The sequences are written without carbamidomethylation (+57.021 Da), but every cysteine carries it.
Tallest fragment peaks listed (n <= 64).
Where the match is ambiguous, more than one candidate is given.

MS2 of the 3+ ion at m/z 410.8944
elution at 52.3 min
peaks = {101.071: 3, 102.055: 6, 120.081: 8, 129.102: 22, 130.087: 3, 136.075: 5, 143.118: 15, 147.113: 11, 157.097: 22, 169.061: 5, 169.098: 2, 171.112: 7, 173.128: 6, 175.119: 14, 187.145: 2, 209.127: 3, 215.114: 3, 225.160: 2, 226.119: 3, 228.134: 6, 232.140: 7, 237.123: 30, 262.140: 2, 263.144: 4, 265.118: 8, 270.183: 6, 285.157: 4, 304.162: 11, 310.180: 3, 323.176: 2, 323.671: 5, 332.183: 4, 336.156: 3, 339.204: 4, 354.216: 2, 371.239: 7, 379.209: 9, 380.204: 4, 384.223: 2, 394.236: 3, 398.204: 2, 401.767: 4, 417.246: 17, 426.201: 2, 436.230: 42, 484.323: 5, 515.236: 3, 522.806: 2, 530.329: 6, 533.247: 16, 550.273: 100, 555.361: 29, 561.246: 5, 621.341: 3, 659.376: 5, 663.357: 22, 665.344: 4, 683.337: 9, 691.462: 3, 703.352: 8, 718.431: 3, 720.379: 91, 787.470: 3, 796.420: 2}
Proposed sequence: EGGSIKEILER
Reliability: 90%
Lower-ranked matches: none close
PTMs: none
Chemical formula: C52H91N15O19
Calculated monoisotopic mass: 1229.6616 Da
Intensity explained: 13%
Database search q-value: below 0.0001
Precursor neutral mass: 1229.661 Da
Order not fixed by the main ion series: E1-G2, G3-I5
Assigned peaks: 102.055 = a(1); 169.061 = b(2)-H2O; 175.119 = y(1); 209.127 = y(3)²⁺; 304.162 = y(2); 394.236 = y(6)²⁺; 417.246 = y(3); 426.201 = b(5)-H2O; 522.806 = y(9)²⁺; 530.329 = y(4); 659.376 = y(5); 683.337 = b(7)-H2O; 787.470 = y(6); 796.420 = b(8)-H2O
Further peaks fit a co-eluting peptide: VGINGFGR (2+, m/z 410.23): 157.097 = b(2); 232.140 = y(2); 270.183 = b(3); 379.209 = y(3); 384.223 = b(4); 436.230 = y(4); 550.273 = y(5); 663.357 = y(6); 720.379 = y(7)

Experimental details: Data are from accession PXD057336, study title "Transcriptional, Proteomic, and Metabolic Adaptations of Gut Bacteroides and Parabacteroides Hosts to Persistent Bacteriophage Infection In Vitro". The proteins had been digested by trypsin. Fragmentation by HCD; spectra measured on Orbitrap Exploris 480.